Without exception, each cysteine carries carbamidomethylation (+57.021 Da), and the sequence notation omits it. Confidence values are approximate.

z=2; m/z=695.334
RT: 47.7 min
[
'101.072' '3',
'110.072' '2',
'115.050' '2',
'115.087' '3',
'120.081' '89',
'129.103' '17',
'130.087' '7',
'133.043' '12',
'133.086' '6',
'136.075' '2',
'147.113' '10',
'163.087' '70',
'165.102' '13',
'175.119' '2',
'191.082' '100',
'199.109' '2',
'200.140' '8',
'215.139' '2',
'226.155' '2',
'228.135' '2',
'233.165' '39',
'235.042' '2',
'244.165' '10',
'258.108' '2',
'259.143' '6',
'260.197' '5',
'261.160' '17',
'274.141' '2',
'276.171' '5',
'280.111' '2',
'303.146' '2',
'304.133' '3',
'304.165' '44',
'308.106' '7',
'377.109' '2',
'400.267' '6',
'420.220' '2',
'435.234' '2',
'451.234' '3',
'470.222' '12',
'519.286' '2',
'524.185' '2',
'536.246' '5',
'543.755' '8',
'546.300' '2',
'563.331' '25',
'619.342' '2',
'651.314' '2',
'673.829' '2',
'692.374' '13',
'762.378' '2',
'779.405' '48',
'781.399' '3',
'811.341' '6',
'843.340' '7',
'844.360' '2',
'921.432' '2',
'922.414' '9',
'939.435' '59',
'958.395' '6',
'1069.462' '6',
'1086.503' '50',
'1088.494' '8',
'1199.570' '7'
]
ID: (carb)-FLFCSEYRPK (99%)
Modifications: carbamylation on the N-terminus
Calculated mass: 1388.6547 Da
Share of listed intensity explained: 84%
Bonds covered: 9 of 9
Labelled peaks:
120.081	F immonium
129.103	y1-H2O
130.087	y1-NH3
133.043	C(cam) immonium
136.075	Y immonium
147.113	y1
163.087	a1
191.082	b1
226.155	y2-H2O
233.165	int(LF-CO)
244.165	y2
261.160	int(LF)
276.171	a2
280.111	int(FC-CO)
304.165	b2
308.106	int(FC)
400.267	y3
451.234	b3
470.222	y7++
524.185	int(FCSE)
536.246	int(SEYR)
543.755	y8++
546.300	y4-NH3
563.331	y4
692.374	y5
762.378	y6-NH3
779.405	y6
921.432	y7-H2O
922.414	y7-NH3
939.435	y7
1086.503	y8

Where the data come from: The sample under study is from Homo sapiens. Sample conditions: material: lung tissue; clinical group: lung squamous cell carcinoma tumor; method: label-free LC-MS/MS, Q Exactive, basic reversed-phase fractionation; fraction: bRPLC fraction 09. Fragmentation | HCD.